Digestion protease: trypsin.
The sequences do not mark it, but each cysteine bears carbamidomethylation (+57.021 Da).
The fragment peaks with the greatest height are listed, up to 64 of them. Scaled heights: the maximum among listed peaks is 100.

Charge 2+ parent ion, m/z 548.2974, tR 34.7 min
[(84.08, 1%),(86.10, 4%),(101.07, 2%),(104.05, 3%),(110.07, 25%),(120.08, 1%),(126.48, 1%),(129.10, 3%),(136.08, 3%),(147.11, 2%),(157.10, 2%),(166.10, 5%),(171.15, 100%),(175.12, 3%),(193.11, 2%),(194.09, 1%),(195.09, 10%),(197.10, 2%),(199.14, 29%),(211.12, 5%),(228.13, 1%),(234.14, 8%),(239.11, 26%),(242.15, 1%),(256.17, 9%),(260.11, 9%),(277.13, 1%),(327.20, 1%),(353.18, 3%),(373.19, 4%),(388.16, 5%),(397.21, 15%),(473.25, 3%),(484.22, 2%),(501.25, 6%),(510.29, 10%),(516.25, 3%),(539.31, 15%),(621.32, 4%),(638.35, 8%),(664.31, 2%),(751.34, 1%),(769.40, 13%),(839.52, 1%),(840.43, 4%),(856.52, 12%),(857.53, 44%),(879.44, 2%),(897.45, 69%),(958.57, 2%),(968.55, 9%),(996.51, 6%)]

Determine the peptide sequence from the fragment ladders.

The precursor has m/z 548.2974 and charge 2+, which gives a neutral mass of 1094.580 Da.

In the y series, reading runs from the C-terminus and begins at water plus a proton (19.018):
y1 147.11: +128.09 = K
y2 234.14: +87.03 = S
y3 397.21: +163.07 = Y
y4 510.29: +113.08 = L/I
y5 638.35: +128.06 = Q
y6 769.40: +131.05 = M
y7 840.43: +71.03 = A
y8 897.45: +57.02 = G
y9 996.51: +99.06 = V
Step from the final y ion to the whole peptide (MH+): 99.08 = V

With a proton (1.007) as the starting point, the b ladder from the N-terminus reads:
b2 199.14: +198.13 = tentatively V + V
b3 256.17: +57.03 = G
b4 327.20: +71.03 = A

The peptide in the match is VVGAMQLYSK, at 1094.579 Da by calculation. Caveat: nothing in these steps tells L from I.

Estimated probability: 0.99
Peak annotations:
* 84.08 = imm(K-NH3)
* 86.10 = imm(L/I)
* 101.07 = imm(Q)
* 104.05 = imm(M)
* 129.10 = y1-H2O
* 136.08 = imm(Y)
* 147.11 = y1
* 157.10 = internal-VG
* 171.15 = a2
* 199.14 = b2
* 228.13 = internal-VGA
* 234.14 = y2
* 242.15 = internal-QL
* 256.17 = b3
* 260.11 = internal-MQ
* 327.20 = b4
* 373.19 = internal-MQL
* 388.16 = internal-GAMQ
* 397.21 = y3
* 510.29 = y4
* 621.32 = y5-NH3
* 638.35 = y5
* 769.40 = y6
* 840.43 = y7
* 879.44 = y8-H2O
* 897.45 = y8
* 996.51 = y9